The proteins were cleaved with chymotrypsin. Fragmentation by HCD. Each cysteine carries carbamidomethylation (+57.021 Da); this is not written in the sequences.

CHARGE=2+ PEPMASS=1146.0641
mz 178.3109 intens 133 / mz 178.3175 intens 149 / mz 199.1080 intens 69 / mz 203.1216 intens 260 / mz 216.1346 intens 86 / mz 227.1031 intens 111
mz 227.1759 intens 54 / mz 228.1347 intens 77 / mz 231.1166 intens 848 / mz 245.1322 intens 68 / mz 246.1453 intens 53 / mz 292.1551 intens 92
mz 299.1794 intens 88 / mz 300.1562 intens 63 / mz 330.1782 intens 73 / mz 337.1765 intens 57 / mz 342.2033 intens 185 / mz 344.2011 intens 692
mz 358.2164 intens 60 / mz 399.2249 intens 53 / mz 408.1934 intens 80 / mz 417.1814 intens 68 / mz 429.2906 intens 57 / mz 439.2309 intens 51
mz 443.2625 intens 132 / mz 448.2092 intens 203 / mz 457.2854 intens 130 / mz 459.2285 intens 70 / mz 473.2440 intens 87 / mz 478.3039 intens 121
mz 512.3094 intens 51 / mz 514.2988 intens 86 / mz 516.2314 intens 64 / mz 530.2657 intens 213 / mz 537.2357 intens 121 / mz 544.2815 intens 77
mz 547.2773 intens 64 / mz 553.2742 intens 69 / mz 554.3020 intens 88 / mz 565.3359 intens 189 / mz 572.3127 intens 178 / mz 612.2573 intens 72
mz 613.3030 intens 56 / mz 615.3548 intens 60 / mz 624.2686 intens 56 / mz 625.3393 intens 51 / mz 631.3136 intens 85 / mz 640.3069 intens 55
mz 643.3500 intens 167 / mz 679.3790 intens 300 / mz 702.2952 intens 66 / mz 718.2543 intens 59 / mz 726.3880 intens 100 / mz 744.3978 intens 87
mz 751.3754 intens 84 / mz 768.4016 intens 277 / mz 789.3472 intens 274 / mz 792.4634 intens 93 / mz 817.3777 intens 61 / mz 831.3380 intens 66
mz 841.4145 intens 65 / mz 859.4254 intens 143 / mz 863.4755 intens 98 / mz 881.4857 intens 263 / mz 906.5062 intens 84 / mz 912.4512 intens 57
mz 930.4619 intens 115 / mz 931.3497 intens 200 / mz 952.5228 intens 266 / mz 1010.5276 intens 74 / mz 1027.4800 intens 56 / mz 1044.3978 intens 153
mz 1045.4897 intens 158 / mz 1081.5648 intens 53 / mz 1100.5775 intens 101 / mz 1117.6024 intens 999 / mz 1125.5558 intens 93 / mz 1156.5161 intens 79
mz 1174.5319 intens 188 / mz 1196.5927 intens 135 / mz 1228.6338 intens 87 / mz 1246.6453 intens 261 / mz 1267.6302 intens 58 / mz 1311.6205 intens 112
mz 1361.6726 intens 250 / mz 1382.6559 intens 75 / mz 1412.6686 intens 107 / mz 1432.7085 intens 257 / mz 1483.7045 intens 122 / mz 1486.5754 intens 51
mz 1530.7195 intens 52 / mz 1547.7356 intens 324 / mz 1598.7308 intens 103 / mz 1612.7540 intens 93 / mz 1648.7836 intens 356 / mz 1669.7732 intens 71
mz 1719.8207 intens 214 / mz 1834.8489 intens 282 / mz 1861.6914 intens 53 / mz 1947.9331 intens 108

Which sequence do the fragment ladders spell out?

The precursor ion (m/z 1146.0641, charge 2+) has a neutral mass of 2290.114 Da.

y series (read from the C-terminus; start 19.018, water plus a proton):
y? 478.3039: +459.2861 = a stretch of undetermined residues
y? 565.3359: +87.0320 = S
y? 679.3790: +114.0431 = N
y? 792.4634: +113.0844 = L/I
y? 906.5062: +114.0428 = N
y? 1117.6024: +211.0962 = a gap that could be N + P
y? 1246.6453: +129.0429 = E
y? 1361.6726: +115.0273 = D
y? 1432.7085: +71.0359 = A
y? 1547.7356: +115.0271 = D
y? 1648.7836: +101.0480 = T
y? 1719.8207: +71.0371 = A
y? 1834.8489: +115.0282 = maybe D
y? 1947.9331: +113.0842 = L/I
From: last y ion; to: whole peptide (MH+); difference: 343.19 = a stretch of undetermined residues

We read the b series from the N-terminus, starting from a proton (1.007):
b2 231.1166: +230.1093 = a gap that could be E + T, or M + V
b3 344.2011: +113.0845 = L/I
b4 457.2854: +113.0843 = L/I
b5 572.3127: +115.0273 = maybe D
b6 643.3500: +71.0373 = A
b7 744.3978: +101.0478 = T
b8 859.4254: +115.0276 = D
b9 930.4619: +71.0365 = A
b10 1045.4897: +115.0278 = D
b11 1174.5319: +129.0422 = E
b? 1612.7540: +438.2221 = a stretch of undetermined residues

So far the sequence reads {230.1093}LL{115.0273}ATDADE{211.0962}NLNS{459.2861}, with masses in place of the unread parts. Each L may be isoleucine.

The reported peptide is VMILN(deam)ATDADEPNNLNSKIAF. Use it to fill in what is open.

230.1093 = VM (calculated 230.109)
115.0273 = N(deam) (calculated 115.027)
211.0962 = PN (calculated 211.096)
459.2861 = KIAF (calculated 459.285)
Total: 2290.115 Da calculated, 2290.114 Da from the precursor.

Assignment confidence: 0.99
Fragment ions:
478.3039 y4
565.3359 y5
679.3790 y6
792.4634 y7
906.5062 y8
1117.6024 y10
1246.6453 y11
1361.6726 y12
1432.7085 y13
1547.7356 y14
1648.7836 y15
1719.8207 y16
1834.8489 y17
1947.9331 y18
231.1166 b2
344.2011 b3
457.2854 b4
572.3127 b5
643.3500 b6
744.3978 b7
859.4254 b8
930.4619 b9
1045.4897 b10
1174.5319 b11
1612.7540 b15
1100.5775 y10-NH3
1228.6338 y11-H2O
1530.7195 y14-NH3
554.3020 b5-H2O
625.3393 b6-H2O
726.3880 b7-H2O
841.4145 b8-H2O
912.4512 b9-H2O
1027.4800 b10-H2O
1156.5161 b11-H2O
203.1216 a2
429.2906 a4
615.3548 a6
199.1080 internal EP-CO
216.1346 internal SK
227.1031 internal EP
227.1759 internal IL
228.1347 internal NL
245.1322 internal MI
300.1562 internal LN(deam)A
330.1782 internal NSK
342.2033 internal ILN(deam)
358.2164 internal MIL
439.2309 internal PNNL
443.2625 internal LNSK
473.2440 internal MILN(deam)
553.2742 internal PNNLN
640.3069 internal PNNLNS